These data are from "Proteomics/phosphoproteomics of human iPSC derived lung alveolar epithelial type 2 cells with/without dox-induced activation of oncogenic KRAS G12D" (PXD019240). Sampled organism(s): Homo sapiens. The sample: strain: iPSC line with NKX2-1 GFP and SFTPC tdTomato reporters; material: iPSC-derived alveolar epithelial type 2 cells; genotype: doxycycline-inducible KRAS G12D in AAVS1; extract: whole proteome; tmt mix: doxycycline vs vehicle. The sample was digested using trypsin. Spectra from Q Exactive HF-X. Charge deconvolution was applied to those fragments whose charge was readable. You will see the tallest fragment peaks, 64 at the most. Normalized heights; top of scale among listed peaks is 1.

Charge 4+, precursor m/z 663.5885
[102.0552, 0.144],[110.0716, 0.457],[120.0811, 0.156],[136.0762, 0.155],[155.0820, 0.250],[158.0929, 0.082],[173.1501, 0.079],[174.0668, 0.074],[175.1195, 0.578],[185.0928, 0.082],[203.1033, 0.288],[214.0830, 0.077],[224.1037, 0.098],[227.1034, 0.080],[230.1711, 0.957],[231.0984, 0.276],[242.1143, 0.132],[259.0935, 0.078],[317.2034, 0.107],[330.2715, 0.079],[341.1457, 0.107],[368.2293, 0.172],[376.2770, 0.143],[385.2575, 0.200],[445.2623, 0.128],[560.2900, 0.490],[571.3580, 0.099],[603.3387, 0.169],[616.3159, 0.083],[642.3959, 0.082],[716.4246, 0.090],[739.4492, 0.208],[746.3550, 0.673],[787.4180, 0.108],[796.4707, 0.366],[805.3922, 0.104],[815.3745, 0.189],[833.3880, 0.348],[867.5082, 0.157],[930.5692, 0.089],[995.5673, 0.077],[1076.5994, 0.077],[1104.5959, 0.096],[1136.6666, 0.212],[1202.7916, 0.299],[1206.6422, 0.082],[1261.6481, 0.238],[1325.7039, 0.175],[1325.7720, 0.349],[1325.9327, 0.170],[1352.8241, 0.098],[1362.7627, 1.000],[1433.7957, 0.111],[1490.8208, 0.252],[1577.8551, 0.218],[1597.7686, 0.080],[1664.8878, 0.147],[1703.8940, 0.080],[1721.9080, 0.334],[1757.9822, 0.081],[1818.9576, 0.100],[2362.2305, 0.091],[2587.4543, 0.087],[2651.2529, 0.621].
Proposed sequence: [TMT6plex]-SQDADSPGSSGAPENLTFK[TMT6plex]ER, 99%
Molecular formula: C106[13C]8H181N29[15N]2O41
Calculated monoisotopic mass: 2650.3240 Da
Bond coverage: 13 of 20
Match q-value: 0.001
Species: Homo sapiens
Observed mass: 2650.325 Da
Order taken from the database: A4-D5, P13-E14, N15-E20
Matched peaks: [(1362.7627, "y9"), (230.1711, "whole tag"), (746.3550, "b5"), (175.1195, "y1"), (560.2900, "b3"), (833.3880, "b6"), (1721.9080, "y14"), (1490.8208, "y11"), (1577.8551, "y12"), (1136.6666, "y7"), (815.3745, "b6-H2O"), (120.0811, "F immonium"), (1664.8878, "y13"), (102.0552, "E immonium"), (242.1143, "SPG internal"), (445.2623, "b2"), (1433.7957, "y10"), (317.2034, "b1"), (341.1457, "PEN internal"), (805.3922, "a6"), (1818.9576, "y15"), (224.1037, "SPG-H2O internal"), (158.0929, "y1-NH3"), (1703.8940, "y14-H2O")]